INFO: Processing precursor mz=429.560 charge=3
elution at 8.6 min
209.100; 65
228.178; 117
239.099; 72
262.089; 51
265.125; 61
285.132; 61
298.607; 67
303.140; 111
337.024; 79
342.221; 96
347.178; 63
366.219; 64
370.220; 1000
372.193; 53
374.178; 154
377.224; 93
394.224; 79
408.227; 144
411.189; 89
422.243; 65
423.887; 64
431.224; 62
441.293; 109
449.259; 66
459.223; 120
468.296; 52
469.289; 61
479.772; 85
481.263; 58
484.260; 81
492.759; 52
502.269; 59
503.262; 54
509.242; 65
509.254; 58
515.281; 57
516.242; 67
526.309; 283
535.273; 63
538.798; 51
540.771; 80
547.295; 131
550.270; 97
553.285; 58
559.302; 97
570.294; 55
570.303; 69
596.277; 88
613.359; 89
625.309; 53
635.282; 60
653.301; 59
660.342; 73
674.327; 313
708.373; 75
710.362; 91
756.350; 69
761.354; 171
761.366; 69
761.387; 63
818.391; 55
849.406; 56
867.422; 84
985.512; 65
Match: RVNVGSDGKAHF
Conf.: 99%
Formula: C55H87N19O17 | Monoisotopic mass: 1285.6527 Da | Explained intensity: 50% | Backbone bonds with an ion: 9 of 11 | Residues whose order the peaks leave open: R1-V2, H11-F12
What each peak is:
a2: 228.178
y2-H2O: 285.132
y2: 303.140
a3: 342.221
b3: 370.220
y3: 374.178
precursor-NH3(3+): 423.887
a4: 441.293
y9(2+): 459.223
b4: 469.289
b10-NH3(2+): 484.260
b10(2+): 492.759
y4: 502.269
y10(2+): 516.242
b5: 526.309
y5: 559.302
y6: 674.327
b7-H2O: 710.362
y7: 761.354
y8: 818.391

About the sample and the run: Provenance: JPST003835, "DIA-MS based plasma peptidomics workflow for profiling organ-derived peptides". Sample species: Mus musculus. The sample: material: pancreas; extract: endogenous peptide extract. The spectra come from peptides that were not subjected to protease digestion. The mass spectrometer was timsTOF HT.